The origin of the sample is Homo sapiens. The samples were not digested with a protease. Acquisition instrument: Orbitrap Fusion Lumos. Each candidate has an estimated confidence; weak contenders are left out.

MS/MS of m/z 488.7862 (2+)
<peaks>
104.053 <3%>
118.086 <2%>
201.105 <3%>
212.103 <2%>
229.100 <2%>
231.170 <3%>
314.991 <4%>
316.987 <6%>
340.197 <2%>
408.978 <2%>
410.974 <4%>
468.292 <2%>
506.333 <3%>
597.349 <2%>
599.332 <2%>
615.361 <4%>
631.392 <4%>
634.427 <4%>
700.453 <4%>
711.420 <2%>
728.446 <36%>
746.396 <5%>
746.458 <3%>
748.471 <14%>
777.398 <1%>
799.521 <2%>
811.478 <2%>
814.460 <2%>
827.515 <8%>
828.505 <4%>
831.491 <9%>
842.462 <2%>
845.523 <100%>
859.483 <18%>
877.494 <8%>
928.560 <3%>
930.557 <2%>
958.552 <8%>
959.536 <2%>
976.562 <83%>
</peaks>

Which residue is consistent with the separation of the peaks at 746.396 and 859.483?
The gap is 113.087, which matches leucine or isoleucine (L/I), residue mass 113.084.

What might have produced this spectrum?
MPNKKFLV, high, 99%

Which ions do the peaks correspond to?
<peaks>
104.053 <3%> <imm(M)>
118.086 <2%> <y1>
201.105 <3%> <a2>
212.103 <2%> <int. PN>
229.100 <2%> <b2>
231.170 <3%> <y2>
314.991 <4%> <?>
316.987 <6%> <?>
340.197 <2%> <int. PNK>
408.978 <2%> <?>
410.974 <4%> <?>
468.292 <2%> <int. PNKK>
506.333 <3%> <y4>
597.349 <2%> <?>
599.332 <2%> <b5>
615.361 <4%> <int. PNKKF>
631.392 <4%> <?>
634.427 <4%> <y5>
700.453 <4%> <?>
711.420 <2%> <?>
728.446 <36%> <int. PNKKFL>
746.396 <5%> <b6>
746.458 <3%> <?>
748.471 <14%> <y6>
777.398 <1%> <?>
799.521 <2%> <?>
811.478 <2%> <?>
814.460 <2%> <?>
827.515 <8%> <?>
828.505 <4%> <?>
831.491 <9%> <a7>
842.462 <2%> <b7-NH3>
845.523 <100%> <y7>
859.483 <18%> <b7>
877.494 <8%> <?>
928.560 <3%> <?>
930.557 <2%> <?>
958.552 <8%> <?>
959.536 <2%> <?>
976.562 <83%> <prec>
</peaks>

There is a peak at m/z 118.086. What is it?
The peak at m/z 118.086 belongs to y1, i.e. the last residue (V), charge 1+.

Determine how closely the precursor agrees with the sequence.
The m/z calculates to 488.7861, so the error is +0.3 ppm.

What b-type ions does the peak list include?
b2, b5, b6 and b7.